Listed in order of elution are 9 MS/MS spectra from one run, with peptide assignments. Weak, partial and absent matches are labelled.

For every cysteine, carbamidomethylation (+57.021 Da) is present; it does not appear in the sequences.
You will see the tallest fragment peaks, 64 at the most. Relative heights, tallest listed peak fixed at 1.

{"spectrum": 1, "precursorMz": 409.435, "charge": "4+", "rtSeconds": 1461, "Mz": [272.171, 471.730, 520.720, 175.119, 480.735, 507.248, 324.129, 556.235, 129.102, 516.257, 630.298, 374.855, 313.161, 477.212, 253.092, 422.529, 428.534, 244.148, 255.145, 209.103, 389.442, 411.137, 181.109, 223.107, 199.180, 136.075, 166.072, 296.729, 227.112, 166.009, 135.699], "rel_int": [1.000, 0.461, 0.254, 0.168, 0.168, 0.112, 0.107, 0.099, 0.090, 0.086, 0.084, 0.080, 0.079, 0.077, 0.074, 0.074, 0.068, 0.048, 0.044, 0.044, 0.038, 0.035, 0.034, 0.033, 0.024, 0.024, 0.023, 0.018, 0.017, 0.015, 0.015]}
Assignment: SRS[Phospho]PNRFDAHDPR
Estimated probability: 0.90
Lower-ranked matches: S[Phospho]RSPNRFDAHDPR (prob. 0.10)
The fragments leave the site open.
Species: Homo sapiens
Interpreted peaks (first sequence):
y1	175.119
y2	272.171
y8²⁺	507.248
b3	411.137
b8²⁺	520.720
b9²⁺	556.235
y2-NH3	255.145
b2-NH3	227.112
b3-H3PO4	313.161
b8-H3PO4²⁺	471.730
int. AH-CO	181.109
int. AH	209.103
int. HD	253.092
int. DAH	324.129
int. PNRFD	630.298

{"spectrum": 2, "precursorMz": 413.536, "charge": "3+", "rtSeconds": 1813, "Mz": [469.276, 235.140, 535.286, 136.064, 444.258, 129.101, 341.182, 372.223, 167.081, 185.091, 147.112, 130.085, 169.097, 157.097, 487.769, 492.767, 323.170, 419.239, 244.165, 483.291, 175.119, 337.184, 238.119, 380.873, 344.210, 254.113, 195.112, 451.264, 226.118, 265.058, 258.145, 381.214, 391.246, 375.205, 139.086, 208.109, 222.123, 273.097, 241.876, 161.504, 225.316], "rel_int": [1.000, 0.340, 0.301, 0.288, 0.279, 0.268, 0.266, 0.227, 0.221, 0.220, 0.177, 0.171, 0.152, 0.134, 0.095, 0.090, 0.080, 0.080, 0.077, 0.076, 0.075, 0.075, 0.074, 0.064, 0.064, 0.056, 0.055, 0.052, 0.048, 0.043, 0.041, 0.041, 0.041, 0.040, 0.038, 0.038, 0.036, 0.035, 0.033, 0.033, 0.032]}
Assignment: S[Phospho]PSPALHPPQK
Estimated probability: 0.90
Lower-ranked matches: SPS[Phospho]PALHPPQK (prob. 0.05)
The fragments leave the site open.
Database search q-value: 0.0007; Species: Homo sapiens
Interpreted peaks (first sequence):
y1	147.112
y3	372.223
y4	469.276
y4²⁺	235.140
y8²⁺	444.258
y9²⁺	487.769
b2	265.058
y1-H2O	129.101
y1-NH3	130.085
y2-NH3	258.145
y4-H2O	451.264
b2-H3PO4	167.081
b3-H3PO4	254.113
b6-H3PO4	535.286
prec-H3PO4³⁺	380.873
int. PS-CO	157.097
int. PA	169.097
int. PS	185.091
int. PP	195.112
int. PQ	226.118
int. PPQ	323.170
int. PALH	419.239

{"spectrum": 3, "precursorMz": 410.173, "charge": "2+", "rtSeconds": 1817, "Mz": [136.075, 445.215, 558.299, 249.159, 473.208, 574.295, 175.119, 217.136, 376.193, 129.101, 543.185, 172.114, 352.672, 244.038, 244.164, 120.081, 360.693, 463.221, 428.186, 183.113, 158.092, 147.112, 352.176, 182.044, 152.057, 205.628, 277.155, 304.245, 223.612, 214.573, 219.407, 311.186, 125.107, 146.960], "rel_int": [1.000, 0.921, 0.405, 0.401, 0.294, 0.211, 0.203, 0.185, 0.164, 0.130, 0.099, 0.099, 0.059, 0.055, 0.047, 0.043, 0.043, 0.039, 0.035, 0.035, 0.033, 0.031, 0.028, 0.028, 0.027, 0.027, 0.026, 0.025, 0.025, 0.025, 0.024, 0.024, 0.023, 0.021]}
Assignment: YLS[Phospho]GSGR
Estimated probability: 0.90
Species: Homo sapiens
Interpreted peaks:
y1	175.119
y4	376.193
y5	543.185
b2	277.155
y1-NH3	158.092
y5-H3PO4	445.215
y6-H3PO4	558.299
a2	249.159
Imm-Y	136.075

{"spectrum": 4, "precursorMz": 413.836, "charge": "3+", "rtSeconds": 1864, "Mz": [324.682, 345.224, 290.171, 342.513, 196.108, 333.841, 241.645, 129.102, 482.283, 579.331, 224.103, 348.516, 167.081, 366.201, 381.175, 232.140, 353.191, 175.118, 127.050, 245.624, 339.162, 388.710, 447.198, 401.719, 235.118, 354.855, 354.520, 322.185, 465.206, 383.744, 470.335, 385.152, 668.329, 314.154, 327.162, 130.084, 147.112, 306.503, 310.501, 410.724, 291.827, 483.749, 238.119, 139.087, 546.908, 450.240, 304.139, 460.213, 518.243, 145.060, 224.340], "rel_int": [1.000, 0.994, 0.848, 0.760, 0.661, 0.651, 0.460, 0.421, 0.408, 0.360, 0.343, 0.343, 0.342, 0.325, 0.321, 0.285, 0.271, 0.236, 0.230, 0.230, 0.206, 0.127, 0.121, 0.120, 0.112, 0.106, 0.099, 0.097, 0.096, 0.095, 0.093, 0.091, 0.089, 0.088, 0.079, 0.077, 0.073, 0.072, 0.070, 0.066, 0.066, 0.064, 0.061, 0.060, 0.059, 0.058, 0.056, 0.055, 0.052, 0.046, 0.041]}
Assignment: GS[Phospho]PATS[Phospho]PHLGR
Estimated probability: 0.90
Lower-ranked matches: GS[Phospho]PAT[Phospho]SPHLGR (prob. 0.05)
The fragments leave the site open.
Species: Homo sapiens
Interpreted peaks (first sequence):
y1	175.118
y2	232.140
y3	345.224
y4	482.283
y4²⁺	241.645
y5	579.331
y5²⁺	290.171
y9³⁺	339.162
y6-H3PO4²⁺	324.682
y8-H3PO4²⁺	410.724
b2-H3PO4	127.050
b3-H3PO4	224.103
prec-H3PO4³⁺	381.175
int. PH	235.118

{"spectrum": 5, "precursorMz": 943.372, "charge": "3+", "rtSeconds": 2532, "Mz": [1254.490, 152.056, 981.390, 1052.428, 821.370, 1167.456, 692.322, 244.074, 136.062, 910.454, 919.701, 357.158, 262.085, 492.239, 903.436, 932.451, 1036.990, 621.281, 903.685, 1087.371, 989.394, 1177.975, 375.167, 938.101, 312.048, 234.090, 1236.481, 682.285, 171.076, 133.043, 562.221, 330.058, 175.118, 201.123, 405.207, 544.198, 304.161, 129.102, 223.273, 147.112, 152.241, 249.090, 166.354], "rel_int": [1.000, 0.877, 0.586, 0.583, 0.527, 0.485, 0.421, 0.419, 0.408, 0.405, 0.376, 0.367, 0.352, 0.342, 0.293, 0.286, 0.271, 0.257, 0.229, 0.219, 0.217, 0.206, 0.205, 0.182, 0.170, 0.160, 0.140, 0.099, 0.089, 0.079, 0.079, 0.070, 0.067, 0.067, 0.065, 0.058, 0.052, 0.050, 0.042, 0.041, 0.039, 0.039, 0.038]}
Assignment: CTLPEHES[Phospho]PSQDISDACEAESTER
Estimated probability: 0.95
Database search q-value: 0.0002; Species: Homo sapiens
Interpreted peaks:
y1	175.118
y2	304.161
y3	405.207
y4	492.239
y5	621.281
y6	692.322
y8	981.390
y9	1052.428
y10	1167.456
y11	1254.490
b2	262.085
b3	375.167
y11-H2O	1236.481
b2-H2O	244.074
b3-H2O	357.158
b12-H3PO4²⁺	682.285
a1	133.043
a2	234.090
int. IS	201.123

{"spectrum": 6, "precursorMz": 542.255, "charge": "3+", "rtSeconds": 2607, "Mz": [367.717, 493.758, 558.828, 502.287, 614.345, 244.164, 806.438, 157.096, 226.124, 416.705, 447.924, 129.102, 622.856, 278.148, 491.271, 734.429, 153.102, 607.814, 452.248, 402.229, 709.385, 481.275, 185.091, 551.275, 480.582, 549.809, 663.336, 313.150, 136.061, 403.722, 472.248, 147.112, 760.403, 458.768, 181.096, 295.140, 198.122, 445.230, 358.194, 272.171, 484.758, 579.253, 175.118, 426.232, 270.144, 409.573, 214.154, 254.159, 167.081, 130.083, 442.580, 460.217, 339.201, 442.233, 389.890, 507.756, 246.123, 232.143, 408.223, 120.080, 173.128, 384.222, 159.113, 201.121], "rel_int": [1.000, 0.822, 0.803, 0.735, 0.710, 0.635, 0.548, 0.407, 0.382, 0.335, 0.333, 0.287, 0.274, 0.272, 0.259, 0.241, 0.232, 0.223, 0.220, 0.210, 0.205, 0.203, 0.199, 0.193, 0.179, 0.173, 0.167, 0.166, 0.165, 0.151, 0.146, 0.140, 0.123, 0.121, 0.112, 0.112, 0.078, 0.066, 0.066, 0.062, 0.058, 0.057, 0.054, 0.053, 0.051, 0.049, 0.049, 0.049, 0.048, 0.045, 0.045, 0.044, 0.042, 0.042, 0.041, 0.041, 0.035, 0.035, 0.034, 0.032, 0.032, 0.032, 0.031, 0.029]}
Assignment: SPQLSLS[Phospho]PRPAS[Phospho]PK
Estimated probability: 0.85
Lower-ranked matches: SPQLS[Phospho]LSPRPAS[Phospho]PK (prob. 0.10)
The fragments leave the site open.
Species: Homo sapiens
Interpreted peaks (first sequence):
y1	147.112
y2	244.164
y5	579.253
y7²⁺	416.705
b2	185.091
b3	313.150
b4	426.232
y1-H2O	129.102
y4-H3PO4	384.222
y5-H3PO4	481.275
y7-H3PO4	734.429
y7-H3PO4²⁺	367.717
y9-H3PO4²⁺	507.756
y10-H3PO4²⁺	551.275
y11-H3PO4²⁺	607.814
b2-H2O	167.081
b3-H2O	295.140
b4-H2O	408.223
a2	157.096
int. PQL	339.201

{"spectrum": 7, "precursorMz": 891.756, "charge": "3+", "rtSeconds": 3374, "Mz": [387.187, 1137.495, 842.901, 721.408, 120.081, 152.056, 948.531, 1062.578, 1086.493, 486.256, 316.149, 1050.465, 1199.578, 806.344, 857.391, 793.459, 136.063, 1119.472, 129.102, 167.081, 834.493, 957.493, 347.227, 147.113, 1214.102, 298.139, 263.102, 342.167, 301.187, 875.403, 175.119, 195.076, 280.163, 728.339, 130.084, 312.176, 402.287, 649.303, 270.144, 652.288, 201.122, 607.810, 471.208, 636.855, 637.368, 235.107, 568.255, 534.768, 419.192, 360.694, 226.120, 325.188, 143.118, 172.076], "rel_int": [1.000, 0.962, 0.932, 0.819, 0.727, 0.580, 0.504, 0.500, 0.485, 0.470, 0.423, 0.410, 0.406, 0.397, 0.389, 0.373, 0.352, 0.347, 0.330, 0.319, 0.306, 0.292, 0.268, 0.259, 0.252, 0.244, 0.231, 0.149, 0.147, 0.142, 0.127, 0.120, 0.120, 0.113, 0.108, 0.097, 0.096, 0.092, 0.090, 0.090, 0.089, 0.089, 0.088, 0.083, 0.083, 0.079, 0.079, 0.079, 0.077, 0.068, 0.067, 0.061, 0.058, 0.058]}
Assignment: FDGSENRPFSPS[Phospho]PLNNISSTVTVK
Estimated probability: 0.85
Lower-ranked matches: another sequence or form (prob. 0.15)
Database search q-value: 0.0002; Species: Homo sapiens
Interpreted peaks:
y1	147.113
y3	347.227
y7	721.408
y8	834.493
y9	948.531
y10	1062.578
y12²⁺	636.855
b2	263.102
b7	806.344
b9	1050.465
b10	1137.495
y1-H2O	129.102
y1-NH3	130.084
b12-H3PO4²⁺	652.288
a2	235.107
int. IS	201.122
int. PLN	325.188
Imm-F	120.081

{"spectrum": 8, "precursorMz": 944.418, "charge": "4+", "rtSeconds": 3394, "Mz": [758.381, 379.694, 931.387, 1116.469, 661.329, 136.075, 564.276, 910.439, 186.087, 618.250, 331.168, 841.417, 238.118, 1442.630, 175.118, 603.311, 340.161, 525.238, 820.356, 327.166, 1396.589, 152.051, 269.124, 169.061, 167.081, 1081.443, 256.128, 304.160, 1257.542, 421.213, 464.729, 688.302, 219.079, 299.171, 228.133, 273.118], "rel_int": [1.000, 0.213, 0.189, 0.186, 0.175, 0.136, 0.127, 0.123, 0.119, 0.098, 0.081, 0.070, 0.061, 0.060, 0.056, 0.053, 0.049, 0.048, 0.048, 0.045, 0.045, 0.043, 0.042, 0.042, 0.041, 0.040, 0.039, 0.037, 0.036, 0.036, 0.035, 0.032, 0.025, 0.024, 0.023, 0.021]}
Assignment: GQPGNAYDGAGQPSAAYLSMSQGAVANANST[Phospho]PPPYER
Estimated probability: 0.90
Species: Homo sapiens
Interpreted peaks:
y1	175.118
y2	304.160
y4	564.276
y5	661.329
y5²⁺	331.168
y6	758.381
y6²⁺	379.694
y12	1396.589
b2	186.087
b4	340.161
b6	525.238
b7	688.302
b10	931.387
b12	1116.469
b16	1442.630
y7-H3PO4	841.417
y7-H3PO4²⁺	421.213
y8-H3PO4²⁺	464.729
b2-NH3	169.061
int. SM	219.079
int. GAV	228.133
int. PSA-H2O	238.118
int. PSA	256.128
int. PGN	269.124
int. SQG	273.118
int. GAVA	299.171
int. PSAA	327.166
int. PSAAYL	603.311
int. PGNAYD	618.250
Imm-Y	136.075

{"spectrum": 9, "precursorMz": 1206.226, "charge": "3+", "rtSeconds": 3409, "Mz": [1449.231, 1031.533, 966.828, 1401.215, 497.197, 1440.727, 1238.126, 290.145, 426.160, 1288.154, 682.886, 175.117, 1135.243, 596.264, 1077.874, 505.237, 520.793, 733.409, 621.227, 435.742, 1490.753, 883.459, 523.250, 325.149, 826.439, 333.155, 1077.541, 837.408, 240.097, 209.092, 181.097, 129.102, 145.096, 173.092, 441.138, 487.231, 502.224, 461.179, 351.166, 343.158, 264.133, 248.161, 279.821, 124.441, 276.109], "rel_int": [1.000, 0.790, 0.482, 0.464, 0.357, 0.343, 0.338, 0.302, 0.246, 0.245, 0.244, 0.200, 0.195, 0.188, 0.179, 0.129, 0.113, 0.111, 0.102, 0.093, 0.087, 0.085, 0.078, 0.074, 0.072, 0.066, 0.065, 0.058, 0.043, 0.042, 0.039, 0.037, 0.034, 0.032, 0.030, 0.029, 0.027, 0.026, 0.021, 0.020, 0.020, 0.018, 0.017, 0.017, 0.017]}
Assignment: TAST[Phospho]PT[Phospho]PPQTGGGLEPQANGETPQVAVIVRPDDR
Estimated probability: 0.35
Lower-ranked matches: TAS[Phospho]TPT[Phospho]PPQTGGGLEPQANGETPQVAVIVRPDDR (prob. 0.30); TAST[Phospho]PTPPQT[Phospho]GGGLEPQANGETPQVAVIVRPDDR (prob. 0.10); TAS[Phospho]TPTPPQT[Phospho]GGGLEPQANGETPQVAVIVRPDDR (prob. 0.10); another sequence or form (prob. 0.15)
The fragments leave the site open.
Species: Homo sapiens
Interpreted peaks (first sequence):
y1	175.117
y2	290.145
y4	502.224
y7²⁺	435.742
y9²⁺	520.793
y12²⁺	682.886
y13²⁺	733.409
y15²⁺	826.439
y16²⁺	883.459
y19²⁺	1031.533
y24²⁺	1238.126
y27²⁺	1401.215
b2	173.092
b4	441.138
y28-H2O²⁺	1440.727
b4-H3PO4	343.158
b6-H3PO4	621.227
a2	145.096

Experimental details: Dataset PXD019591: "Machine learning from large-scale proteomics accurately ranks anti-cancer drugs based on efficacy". Source species: Homo sapiens. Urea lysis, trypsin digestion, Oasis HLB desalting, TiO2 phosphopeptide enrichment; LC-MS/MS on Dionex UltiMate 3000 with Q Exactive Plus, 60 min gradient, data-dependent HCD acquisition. Recorded for this sample: material: cancer cell line. Protein digestion was performed with trypsin. The instrument was Q Exactive Plus.